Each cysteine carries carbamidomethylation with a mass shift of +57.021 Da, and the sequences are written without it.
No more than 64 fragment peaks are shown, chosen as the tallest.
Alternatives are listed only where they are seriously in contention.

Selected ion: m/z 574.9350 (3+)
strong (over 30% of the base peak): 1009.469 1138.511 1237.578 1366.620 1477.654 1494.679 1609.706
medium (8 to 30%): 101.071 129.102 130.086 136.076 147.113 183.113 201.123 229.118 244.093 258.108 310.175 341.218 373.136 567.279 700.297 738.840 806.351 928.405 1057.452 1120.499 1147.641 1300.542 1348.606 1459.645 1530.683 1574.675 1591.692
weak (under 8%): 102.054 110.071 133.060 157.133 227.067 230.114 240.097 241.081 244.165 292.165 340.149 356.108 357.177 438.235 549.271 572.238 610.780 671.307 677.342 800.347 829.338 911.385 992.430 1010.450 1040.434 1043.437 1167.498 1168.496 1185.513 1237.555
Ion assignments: 1609.71 [y14], 1477.65 [y13-NH3], 1138.51 [y10], 1366.62 [y12], 1237.58 [y11], 1494.68 [y13], 1009.47 [y9], 201.12 [a2], 310.18 [y2], 229.12 [b2], 147.11 [y1], 1348.61 [y12-H2O], 136.08 [immonium Y], 1591.69 [y14-H2O], 129.10 [y1-H2O], 738.84 [y13-H2O^2], 101.07 [immonium Q], 373.14 [internal-DQE], 244.09 [internal-DQ], 567.28 [y4], 1120.50 [y10-H2O], 130.09 [y1-NH3], 258.11 [internal-QE], 357.18 [b3], 240.10 [internal-QE-H2O], 340.15 [b3-NH3], 438.24 [y3], 292.17 [y2-H2O], 102.05 [immonium E], 230.11 [internal-QE-CO], 549.27 [y4-H2O], 610.78 [y11-NH3^2]
Leading candidate: LDQEVEGGRGDEQYK (99%)
Chemical formula: C71H111N21O29; Error: -1.4 ppm; Bonds covered: 10 of 14; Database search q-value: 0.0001; Precursor neutral mass: 1721.783 Da

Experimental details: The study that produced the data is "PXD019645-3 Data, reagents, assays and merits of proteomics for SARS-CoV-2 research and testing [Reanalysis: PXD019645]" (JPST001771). Experimental condition: material: cells. Digestion was done with trypsin. Spectrometer: Orbitrap Fusion Lumos.